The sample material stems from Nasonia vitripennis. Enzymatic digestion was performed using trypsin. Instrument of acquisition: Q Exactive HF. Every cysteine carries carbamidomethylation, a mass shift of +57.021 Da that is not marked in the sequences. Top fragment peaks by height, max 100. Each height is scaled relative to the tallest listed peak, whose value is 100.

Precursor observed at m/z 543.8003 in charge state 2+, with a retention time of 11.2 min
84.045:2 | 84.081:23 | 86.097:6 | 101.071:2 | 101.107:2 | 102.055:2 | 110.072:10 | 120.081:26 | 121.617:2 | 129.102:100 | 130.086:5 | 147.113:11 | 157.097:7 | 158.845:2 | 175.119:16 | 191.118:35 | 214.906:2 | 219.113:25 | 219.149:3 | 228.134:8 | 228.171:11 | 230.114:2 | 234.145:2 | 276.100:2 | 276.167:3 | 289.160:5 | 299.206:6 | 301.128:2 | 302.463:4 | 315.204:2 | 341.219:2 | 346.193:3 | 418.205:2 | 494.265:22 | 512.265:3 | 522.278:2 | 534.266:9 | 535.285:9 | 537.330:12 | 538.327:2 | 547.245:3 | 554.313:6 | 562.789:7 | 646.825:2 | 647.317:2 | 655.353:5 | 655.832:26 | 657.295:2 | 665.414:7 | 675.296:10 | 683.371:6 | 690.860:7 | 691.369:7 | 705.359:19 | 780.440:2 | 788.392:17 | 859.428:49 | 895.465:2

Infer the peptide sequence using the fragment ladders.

For the precursor at m/z 543.8003 in charge state 2+, the neutral mass is 1085.586 Da.

The y-ion series, read from the C-terminus, with a start of 19.018 (water plus a proton):
y1 175.119: +156.101 = R
y2 289.160: +114.041 = N
y3 418.205: +129.045 = E
y4 547.245: +129.040 = E
y5 675.296: +128.051 = Q
y6 788.392: +113.096 = L/I
y7 859.428: +71.036 = A
Last y ion to MH+: 227.17 = a gap that fits K + V (order open)

b ladder, starting at 1.007 for a proton, read from the N-terminus:
b2 228.171: +227.164 = a gap that fits K + V (order open)
b3 299.206: +71.035 = A

Combined: <gap 227.164>ALQEENR. These steps give only the mass of each gap. I and L are not distinguished.

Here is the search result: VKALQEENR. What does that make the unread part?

The gap of 227.164 is VK, calculated 227.163.
Total: 1085.583 Da calculated, 1085.586 Da from the precursor.

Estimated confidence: 99%
Ion assignments:
175.119,y1+
289.160,y2+
418.205,y3+
547.245,y4+
675.296,y5+
788.392,y6+
859.428,y7+
494.265,y8++
228.171,b2+
299.206,b3+
657.295,y5-H2O+
535.285,prec-NH3++
84.045,imm. E-H2O
84.081,imm. K-NH3
86.097,imm. L/I
101.071,imm. Q
101.107,imm. K
102.055,imm. E